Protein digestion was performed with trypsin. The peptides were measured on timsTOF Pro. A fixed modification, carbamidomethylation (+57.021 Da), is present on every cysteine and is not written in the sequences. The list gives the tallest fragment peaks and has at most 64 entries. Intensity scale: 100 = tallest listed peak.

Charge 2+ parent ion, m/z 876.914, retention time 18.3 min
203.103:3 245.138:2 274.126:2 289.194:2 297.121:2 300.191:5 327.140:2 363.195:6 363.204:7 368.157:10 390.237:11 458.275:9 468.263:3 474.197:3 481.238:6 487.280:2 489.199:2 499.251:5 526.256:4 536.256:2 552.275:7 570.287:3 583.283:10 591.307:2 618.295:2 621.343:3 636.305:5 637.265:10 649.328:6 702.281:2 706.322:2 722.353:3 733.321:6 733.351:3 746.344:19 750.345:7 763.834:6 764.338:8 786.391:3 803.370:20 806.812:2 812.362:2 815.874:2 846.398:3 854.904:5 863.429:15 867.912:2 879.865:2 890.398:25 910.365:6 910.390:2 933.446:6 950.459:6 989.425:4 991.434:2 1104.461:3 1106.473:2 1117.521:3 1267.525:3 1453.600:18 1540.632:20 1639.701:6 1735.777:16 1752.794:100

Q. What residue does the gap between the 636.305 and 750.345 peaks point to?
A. With a residue mass of 114.043, asparagine (N) matches the gap of 114.040.

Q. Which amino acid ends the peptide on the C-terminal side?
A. Arginine [R].

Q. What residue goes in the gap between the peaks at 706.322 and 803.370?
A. The gap comes to 97.048. The residue that fits is proline (P), residue mass 97.053.

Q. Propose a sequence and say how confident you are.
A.
1) LIYMDNISPEECIR, probability 0.99

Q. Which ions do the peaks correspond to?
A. 390.237 is b3, 474.197 is internal MDNI, 618.295 is b5-H2O, 636.305 is b5, 706.322 is y5, 722.353 is a6, 733.321 is b6-NH3, 750.345 is b6, 763.834 is y12^2+, 764.338 is y12^2+ isotope, 803.370 is y6, 846.398 is b7-NH3, 863.429 is b7, 867.912 is precursor-H2O^2+, 890.398 is y7, 933.446 is b8-NH3, 950.459 is b8, 1117.521 is y9

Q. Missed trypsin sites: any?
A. There are none.